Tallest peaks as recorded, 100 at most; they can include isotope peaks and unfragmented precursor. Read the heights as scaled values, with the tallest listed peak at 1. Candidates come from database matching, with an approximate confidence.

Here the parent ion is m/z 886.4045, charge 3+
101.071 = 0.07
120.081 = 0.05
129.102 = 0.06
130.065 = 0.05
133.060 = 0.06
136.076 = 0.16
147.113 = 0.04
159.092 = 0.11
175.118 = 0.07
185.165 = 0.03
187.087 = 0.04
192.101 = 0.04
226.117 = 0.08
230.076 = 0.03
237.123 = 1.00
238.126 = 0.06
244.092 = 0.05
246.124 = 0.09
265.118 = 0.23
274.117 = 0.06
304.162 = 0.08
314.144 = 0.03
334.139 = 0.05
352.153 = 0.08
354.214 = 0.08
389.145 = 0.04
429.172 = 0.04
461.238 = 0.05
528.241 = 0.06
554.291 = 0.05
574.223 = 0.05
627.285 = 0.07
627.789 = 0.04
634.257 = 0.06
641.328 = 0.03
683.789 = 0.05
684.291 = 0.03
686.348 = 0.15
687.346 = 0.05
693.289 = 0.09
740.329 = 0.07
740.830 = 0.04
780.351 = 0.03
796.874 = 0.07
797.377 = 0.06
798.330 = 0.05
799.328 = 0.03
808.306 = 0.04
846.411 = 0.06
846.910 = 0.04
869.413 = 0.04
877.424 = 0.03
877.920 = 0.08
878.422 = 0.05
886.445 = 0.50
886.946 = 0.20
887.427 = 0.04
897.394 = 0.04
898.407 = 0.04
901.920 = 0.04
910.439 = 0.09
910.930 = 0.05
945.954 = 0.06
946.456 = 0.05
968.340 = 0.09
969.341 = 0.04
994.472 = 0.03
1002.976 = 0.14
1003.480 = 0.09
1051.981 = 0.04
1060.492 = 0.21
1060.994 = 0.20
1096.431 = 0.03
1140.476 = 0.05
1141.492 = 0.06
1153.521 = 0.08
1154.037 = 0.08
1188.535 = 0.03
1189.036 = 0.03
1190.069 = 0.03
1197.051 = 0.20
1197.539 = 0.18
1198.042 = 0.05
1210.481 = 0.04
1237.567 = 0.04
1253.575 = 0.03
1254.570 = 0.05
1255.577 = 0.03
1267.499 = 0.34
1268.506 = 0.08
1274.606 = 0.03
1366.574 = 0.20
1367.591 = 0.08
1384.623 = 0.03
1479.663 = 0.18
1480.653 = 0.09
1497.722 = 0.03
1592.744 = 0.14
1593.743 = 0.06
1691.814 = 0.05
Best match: TYSWDNAQVILVGNKC[+57.0215]DMEEER
Probability correct: 0.99
Competing matches: none close
Modified residues: carbamidomethylation on C16 | Calculated mass: 2656.1898 Da | Cleavages seen: 18 of 21 | From protein: Ras-related protein Rab-3B (Rab3b, Q9CZT8) | Observed mass: 2656.192 Da | Order taken from the database: T1-Y2, M18-E20
Ion assignments: a(2) (237.123); y(10) (1267.499); b(2) (265.118); y(18)²⁺ (1060.492); y(20)²⁺ (1197.051); y(18)²⁺ 13C (1060.994); y(11) (1366.574); y(12) (1479.663); Y immonium (136.076); y(13) (1592.744); y(17)²⁺ (1002.976); W immonium (159.092); y(5) (693.289); y(15)²⁺ (910.439); int(SW-CO) (246.124); y(17)²⁺ 13C (1003.480); y(7) (968.340); y(10) 13C (1268.506); y(2) (304.162); b(3) (352.153); y(19)²⁺ (1153.521); y(13)²⁺ (796.874); y(1) (175.118); y(12)²⁺ (740.329); Q immonium (101.071); int(SW) (274.117); y(16)²⁺ (945.954); y(13) 13C (1593.743); a(2) 13C (238.126); y(14)²⁺ (846.411); y(10)²⁺ (634.257); y(13)²⁺ 13C (797.377); y(16)²⁺ 13C (946.456); y(11)²⁺ (683.789); y(14) (1691.814); b(3)-H2O (334.139); y(15)-NH3²⁺ (901.920); y(14)²⁺ 13C (846.910); y(18)-NH3²⁺ (1051.981); int(SWD) (389.145); int(DNAQ) (429.172); y(12)²⁺ 13C (740.830); y(6) (808.306); y(7) 13C (969.341); y(9) (1210.481); b(11)-NH3 (1274.606); y(8) (1096.431); y(20)-NH3²⁺ (1188.535); y(20)-NH3²⁺ 13C (1189.036); y(11)²⁺ 13C (684.291); int(NAQ) (314.144); y(17)-NH3²⁺ (994.472); int(DN) (230.076)

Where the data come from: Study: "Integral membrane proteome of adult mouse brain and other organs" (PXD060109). The sample comes from Mus musculus. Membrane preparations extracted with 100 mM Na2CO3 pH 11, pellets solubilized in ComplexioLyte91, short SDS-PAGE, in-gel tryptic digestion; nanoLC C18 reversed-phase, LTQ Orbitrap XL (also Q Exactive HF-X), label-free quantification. Recorded for this sample: genotype: wild type; material: forebrain; extract: integral membrane fraction (carbonate-extracted); time: adult. The digestion used trypsin.